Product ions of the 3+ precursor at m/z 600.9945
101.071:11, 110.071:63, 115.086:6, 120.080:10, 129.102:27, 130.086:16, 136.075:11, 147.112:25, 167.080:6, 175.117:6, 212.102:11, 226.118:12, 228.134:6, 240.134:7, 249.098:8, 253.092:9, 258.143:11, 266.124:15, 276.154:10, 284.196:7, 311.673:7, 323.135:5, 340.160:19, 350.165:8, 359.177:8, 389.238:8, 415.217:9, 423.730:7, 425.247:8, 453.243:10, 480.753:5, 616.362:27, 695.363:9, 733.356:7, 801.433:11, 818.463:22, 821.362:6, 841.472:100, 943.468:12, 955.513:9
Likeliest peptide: HQKPNQLNPQGGIIEK (90%)
PTMs: none | Theoretical neutral mass: 1799.9642 Da | Bond coverage: 7 of 15 | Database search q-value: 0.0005
Peak assignments: 841.472 is y8, 110.071 is immonium H, 616.362 is y6, 129.102 is y1-H2O, 147.112 is y1, 340.160 is PNQ internal, 130.086 is y1-NH3, 266.124 is b2, 943.468 is b8-NH3, 226.118 is PQ internal, 212.102 is PN internal, 258.143 is y2-H2O, 101.071 is immonium Q, 453.243 is PNQL internal, 276.154 is y2, 955.513 is y9, 415.217 is b7-NH3²⁺, 389.238 is y3, 249.098 is b2-NH3, 423.730 is b7²⁺, 284.196 is GII internal, 228.134 is LN internal, 480.753 is b8²⁺

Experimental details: The digest was prepared with trypsin. Instrument of acquisition: Q Exactive. Note that fragments of known charge are reported as if singly charged.